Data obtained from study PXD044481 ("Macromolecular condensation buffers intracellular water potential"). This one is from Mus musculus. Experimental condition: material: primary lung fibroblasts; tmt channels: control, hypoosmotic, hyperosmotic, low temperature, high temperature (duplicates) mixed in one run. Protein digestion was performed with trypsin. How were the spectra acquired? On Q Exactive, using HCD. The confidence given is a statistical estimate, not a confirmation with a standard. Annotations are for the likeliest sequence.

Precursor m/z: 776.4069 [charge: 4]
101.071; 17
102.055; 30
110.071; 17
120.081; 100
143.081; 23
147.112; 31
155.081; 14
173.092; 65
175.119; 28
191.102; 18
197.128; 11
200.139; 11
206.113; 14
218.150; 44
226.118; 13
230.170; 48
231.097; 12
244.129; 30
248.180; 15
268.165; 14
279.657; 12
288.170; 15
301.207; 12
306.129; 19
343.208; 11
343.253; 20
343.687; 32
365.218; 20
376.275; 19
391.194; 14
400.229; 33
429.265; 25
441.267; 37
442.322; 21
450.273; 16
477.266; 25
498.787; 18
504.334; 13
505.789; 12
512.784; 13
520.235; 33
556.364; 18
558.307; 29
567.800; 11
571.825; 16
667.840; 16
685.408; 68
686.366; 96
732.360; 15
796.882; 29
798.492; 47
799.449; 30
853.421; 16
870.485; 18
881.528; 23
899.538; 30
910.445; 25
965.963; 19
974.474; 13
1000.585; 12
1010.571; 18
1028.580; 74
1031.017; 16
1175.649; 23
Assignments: 686.366 (b4), 230.170 (whole tag), 520.235 (y4), 244.129 (internal ATA), 799.449 (b5), 102.055 (immonium E), 558.307 (b3), 796.882 (y12^2), 175.119 (y1), 429.265 (b2), 910.445 (y14^2), 965.963 (y15-NH3^2), 870.485 (b6), 101.071 (immonium Q), 667.840 (y10^2), 853.421 (y13^2), 1031.017 (y16^2), 732.360 (y11^2), 391.194 (y3), 974.474 (y15^2), 226.118 (internal ATA-H2O), 301.207 (b1), 567.800 (y8^2)
Best match: [+229.1629]-AQEQLATALQNLEEAEK[+229.1629]AADESER, near certain, 99%
Mods: a TMT 6/10/11-plex tag on the N-terminus and a TMT 6/10/11-plex tag on K17
Elemental formula: C124[13C]8H218N34[15N]2O49
Monoisotopic mass: 3101.5882 Da
Error: +3.3 ppm
Share of listed intensity explained: 36%
Protein: Tropomyosin alpha-4 chain (Tpm4, Q6IRU2)
Protein's organism: Mus musculus
Order not shown by the fragments: T7-A8, A15-E16, K17-D20, S22-E23